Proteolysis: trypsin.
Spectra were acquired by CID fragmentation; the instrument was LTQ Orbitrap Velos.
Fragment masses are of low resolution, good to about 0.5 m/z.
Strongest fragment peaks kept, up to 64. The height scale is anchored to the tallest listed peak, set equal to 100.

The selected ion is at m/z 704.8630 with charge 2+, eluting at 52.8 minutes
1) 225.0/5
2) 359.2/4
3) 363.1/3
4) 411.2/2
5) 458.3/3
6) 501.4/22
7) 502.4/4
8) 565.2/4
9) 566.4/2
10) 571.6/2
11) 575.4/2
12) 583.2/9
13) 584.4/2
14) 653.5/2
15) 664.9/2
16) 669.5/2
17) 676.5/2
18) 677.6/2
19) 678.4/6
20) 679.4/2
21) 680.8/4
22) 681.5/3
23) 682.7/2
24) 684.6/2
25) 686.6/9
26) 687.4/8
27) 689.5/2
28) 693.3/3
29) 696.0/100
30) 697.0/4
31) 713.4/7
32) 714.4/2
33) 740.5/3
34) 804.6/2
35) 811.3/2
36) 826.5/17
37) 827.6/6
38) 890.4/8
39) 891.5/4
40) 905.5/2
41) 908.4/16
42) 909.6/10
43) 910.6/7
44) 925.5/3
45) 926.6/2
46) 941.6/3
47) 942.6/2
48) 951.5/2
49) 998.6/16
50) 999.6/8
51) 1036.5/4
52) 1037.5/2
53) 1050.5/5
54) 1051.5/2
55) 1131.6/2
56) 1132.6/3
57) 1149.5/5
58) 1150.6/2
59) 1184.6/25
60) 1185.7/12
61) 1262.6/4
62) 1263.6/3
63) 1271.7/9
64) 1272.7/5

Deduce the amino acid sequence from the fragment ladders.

Charge 2+ and m/z 704.8630 put the neutral mass of the precursor at 1407.711 Da.

y ladder (C-terminus first), start = water + proton (19.018):
y? 501.4: +482.4 = an open gap
y? 713.4: +212.0 = a gap that may be D + P, or L/I + V (this step gives no order)
y? 826.5: +113.1 = L/I
y? 941.6: +115.1 = D
y? 998.6: +57.0 = G
y? 1184.6: +186.0 = W
y? 1271.7: +87.1 = S
From the final y ion to the full peptide (MH+): 137.0 = H

With a proton (1.007) as the starting point, the b ladder from the N-terminus reads:
b2 225.0: +224.0 = a gap that may be H + S (this step gives no order)
b3 411.2: +186.2 = W
b5 583.2: +172.0 = a gap that may be A + T, or D + G (this step gives no order)
b? 908.4: +325.2 = an open gap
b? 1036.5: +128.1 = a gap that may be K/Q, or A + G (this step gives no order)
b? 1149.5: +113.0 = L/I
b? 1262.6: +113.1 = L/I
Whole peptide (MH+, less water) minus the last b ion: 128.1 = K/Q

Result: HSWGDL[212.0 Da][128.1 Da]LL(K/Q), incomplete where a mass is shown. Each L may be isoleucine.

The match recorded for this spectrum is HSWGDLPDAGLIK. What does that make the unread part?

212.0 Da is PD, whose residues add up to 212.080.
128.1 Da is AG, whose residues add up to 128.059.
The whole peptide comes to 1407.715 Da, against 1407.711 measured.

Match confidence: near certain, 99%
Fragment matches:
m/z 225.0: b2
m/z 411.2: b3
m/z 501.4: y5
m/z 502.4: y5 13C
m/z 565.2: b5-H2O
m/z 566.4: b5-H2O 13C
m/z 583.2: b5
m/z 584.4: b5 13C
m/z 678.4: b6-H2O
m/z 679.4: b6-H2O 13C
m/z 696.0: precursor-H2O^2
m/z 713.4: y7
m/z 714.4: y7 13C
m/z 826.5: y8
m/z 827.6: y8 13C
m/z 890.4: b8-H2O
m/z 891.5: b8-H2O 13C
m/z 908.4: b8
m/z 941.6: y9
m/z 942.6: y9 13C
m/z 951.5: a9
m/z 998.6: y10
m/z 999.6: y10 13C
m/z 1036.5: b10
m/z 1037.5: b10 13C
m/z 1131.6: b11-H2O
m/z 1149.5: b11
m/z 1150.6: b11 13C
m/z 1184.6: y11
m/z 1185.7: y11 13C
m/z 1262.6: b12
m/z 1263.6: b12 13C
m/z 1271.7: y12
m/z 1272.7: y12 13C